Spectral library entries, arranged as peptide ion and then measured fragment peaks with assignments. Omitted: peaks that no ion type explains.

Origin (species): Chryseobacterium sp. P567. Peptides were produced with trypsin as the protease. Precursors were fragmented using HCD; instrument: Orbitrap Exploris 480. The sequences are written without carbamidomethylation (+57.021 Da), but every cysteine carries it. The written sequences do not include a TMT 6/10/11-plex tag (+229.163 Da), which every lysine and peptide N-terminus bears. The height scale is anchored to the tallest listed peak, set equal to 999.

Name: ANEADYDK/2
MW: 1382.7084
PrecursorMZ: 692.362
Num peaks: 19
230.170 999 whole tag
273.213 156 a1
301.207 209 b1
376.276 878 y1
415.250 150 b2
491.303 131 y2
516.297 135 a3
544.293 240 b3
615.332 120 b4
654.366 468 y3
683.357 122 precursor-H2O++
683.850 223 precursor-NH3++
730.356 598 b5
769.393 154 y4
840.429 192 y5
893.419 88 b6
969.468 81 y6
1008.445 484 b7
1083.512 192 y7
Estimated confidence: 99%

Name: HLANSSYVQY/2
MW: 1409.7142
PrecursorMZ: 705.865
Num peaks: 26
136.076 999 Imm-Y
182.081 185 y1
228.134 189 int(VQ)
230.170 155 whole tag
292.129 719 y2-H2O
293.113 471 y2-NH3
310.140 119 y2
367.229 334 b1
367.711 289 b5-H2O++
376.716 263 b5++
411.227 737 b6-H2O++
420.232 183 b6++
480.313 276 b2
492.758 177 b7-H2O++
551.350 296 b3
665.393 297 b4
734.414 77 b5-H2O
752.424 193 b5
811.461 111 a6
821.445 651 b6-H2O
839.456 598 b6
974.524 376 a7
984.509 276 b7-H2O
1002.519 637 b7
1073.593 119 a8
1101.587 194 b8
Estimated confidence: 99%